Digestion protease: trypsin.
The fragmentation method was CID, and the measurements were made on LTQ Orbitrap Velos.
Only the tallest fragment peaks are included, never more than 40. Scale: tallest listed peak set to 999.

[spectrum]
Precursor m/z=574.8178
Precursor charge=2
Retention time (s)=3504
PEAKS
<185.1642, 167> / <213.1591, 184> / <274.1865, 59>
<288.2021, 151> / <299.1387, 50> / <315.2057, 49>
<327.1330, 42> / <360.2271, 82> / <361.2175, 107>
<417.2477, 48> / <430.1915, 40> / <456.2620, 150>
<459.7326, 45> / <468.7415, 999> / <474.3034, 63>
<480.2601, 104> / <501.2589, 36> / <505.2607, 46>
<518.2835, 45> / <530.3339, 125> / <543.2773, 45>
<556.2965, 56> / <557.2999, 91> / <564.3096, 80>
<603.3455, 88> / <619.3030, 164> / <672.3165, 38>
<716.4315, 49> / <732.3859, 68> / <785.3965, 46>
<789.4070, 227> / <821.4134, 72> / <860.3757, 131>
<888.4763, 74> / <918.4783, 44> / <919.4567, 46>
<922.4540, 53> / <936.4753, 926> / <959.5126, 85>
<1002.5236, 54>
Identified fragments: 505.2607 y4, 619.3030 y5, 732.3859 y6, 789.4070 y7, 936.4753 y8, 468.7415 y8 2+, 213.1591 b2, 360.2271 b3, 417.2477 b4, 530.3339 b5, 1002.5236 b9, 919.4567 y8-NH3, 459.7326 y8-H2O 2+, 185.1642 a2
Candidate: IVFGLNEQTK - 99%
Formula: C52H85N13O16 | Calculated monoisotopic mass: 1147.6237 Da | Error: -2.3 ppm | Explained intensity: 63% | Cleavages seen: 6 of 9 | Precursor neutral mass: 1147.621 Da | Stretches of unproven order: I1-V2, E7-T9